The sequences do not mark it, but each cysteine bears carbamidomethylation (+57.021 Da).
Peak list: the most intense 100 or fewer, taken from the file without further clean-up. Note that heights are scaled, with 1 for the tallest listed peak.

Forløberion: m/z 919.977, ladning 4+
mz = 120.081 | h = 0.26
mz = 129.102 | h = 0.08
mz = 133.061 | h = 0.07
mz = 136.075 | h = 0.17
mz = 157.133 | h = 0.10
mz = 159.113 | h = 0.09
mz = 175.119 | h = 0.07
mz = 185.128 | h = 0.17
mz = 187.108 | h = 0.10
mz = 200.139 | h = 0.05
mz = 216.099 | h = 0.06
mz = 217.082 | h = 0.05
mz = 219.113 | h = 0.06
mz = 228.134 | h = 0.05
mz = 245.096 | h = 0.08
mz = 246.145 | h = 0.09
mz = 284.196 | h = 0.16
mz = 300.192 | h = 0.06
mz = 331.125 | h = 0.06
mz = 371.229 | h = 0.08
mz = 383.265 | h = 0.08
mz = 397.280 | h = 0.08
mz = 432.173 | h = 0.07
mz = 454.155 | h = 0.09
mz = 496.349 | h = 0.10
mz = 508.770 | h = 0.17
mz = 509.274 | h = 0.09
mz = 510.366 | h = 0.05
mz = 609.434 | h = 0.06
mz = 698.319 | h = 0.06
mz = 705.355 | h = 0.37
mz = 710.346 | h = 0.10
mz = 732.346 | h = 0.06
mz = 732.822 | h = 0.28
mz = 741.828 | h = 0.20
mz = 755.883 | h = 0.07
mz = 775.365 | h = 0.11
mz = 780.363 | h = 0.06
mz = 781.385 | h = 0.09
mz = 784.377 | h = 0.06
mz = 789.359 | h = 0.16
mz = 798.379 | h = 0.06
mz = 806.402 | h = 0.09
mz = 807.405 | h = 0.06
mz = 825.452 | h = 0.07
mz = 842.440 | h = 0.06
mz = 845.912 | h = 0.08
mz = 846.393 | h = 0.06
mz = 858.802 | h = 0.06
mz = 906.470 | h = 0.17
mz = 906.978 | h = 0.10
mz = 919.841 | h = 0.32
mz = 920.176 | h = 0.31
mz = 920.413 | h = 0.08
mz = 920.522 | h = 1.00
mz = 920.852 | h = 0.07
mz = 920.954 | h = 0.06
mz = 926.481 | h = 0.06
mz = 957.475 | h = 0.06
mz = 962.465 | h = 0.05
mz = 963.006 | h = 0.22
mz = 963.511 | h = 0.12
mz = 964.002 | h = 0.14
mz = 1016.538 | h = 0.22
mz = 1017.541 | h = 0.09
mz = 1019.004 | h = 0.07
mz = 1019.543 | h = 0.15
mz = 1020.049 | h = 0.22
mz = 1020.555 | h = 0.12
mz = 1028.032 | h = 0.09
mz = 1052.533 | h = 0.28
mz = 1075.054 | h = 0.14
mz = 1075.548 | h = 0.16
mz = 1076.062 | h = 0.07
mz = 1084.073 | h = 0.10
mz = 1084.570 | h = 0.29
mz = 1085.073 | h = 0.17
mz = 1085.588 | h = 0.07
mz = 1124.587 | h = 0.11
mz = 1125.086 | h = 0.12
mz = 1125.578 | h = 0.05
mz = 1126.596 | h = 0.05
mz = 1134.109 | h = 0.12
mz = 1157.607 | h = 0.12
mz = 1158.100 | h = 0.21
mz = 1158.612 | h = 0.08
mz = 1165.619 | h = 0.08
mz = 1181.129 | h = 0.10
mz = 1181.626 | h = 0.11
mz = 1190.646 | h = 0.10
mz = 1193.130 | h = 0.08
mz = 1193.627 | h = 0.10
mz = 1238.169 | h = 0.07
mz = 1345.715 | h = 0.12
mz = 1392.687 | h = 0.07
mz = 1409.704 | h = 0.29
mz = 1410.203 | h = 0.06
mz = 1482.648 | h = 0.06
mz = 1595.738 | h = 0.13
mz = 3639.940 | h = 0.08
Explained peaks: imm. F 120.08; imm. Y 136.08; a2 159.11; y1 175.12; b2 187.11; int(VIA) 284.20; b3 300.19; b4 371.23; y8++ 508.77; y8++ 13C 509.27; b14++ 755.88; y6 806.40; y6 13C 807.41; y14++ 842.44; y15++ 906.47; y15++ 13C 906.98; y16++ 963.01; y16++ 13C 963.51; y8 1016.54; y8 13C 1017.54; y17++ 1019.54; y17++ 13C 1020.05; y17++ 13C2 1020.56; y18-H2O++ 1075.05; y18-H2O++ 13C 1075.55; y18++ 1084.07; y19++ 1157.61; y19++ 13C 1158.10; y19++ 13C2 1158.61; y20++ 1193.13; y20++ 13C 1193.63
Candidate sequences:
1. SVIAFVKDPDGYAFELIQRPSTPEPLCQVMLR, firm, 99%
Modified residues: only the fixed ones; Theoretical neutral mass: 3675.8793 Da; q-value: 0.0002; Organism: Glycine max; Measured neutral mass: 3675.879 Da; Residues whose order the peaks leave open: S1-V2, F5-Y12, R19-E24, P25-L26, C27-L31

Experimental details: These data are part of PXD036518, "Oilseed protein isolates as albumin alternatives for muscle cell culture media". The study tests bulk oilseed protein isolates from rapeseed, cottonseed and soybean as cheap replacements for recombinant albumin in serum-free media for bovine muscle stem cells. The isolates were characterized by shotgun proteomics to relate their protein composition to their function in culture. Conditions of this sample: organism: Glycine max; material: soybean protein isolate; extract: alkaline extraction, acid precipitation, soluble at pH 7.2, ultrafiltration 3 kDa. The sample was digested using trypsin. How were the spectra acquired? On Orbitrap Exploris 480, using HCD.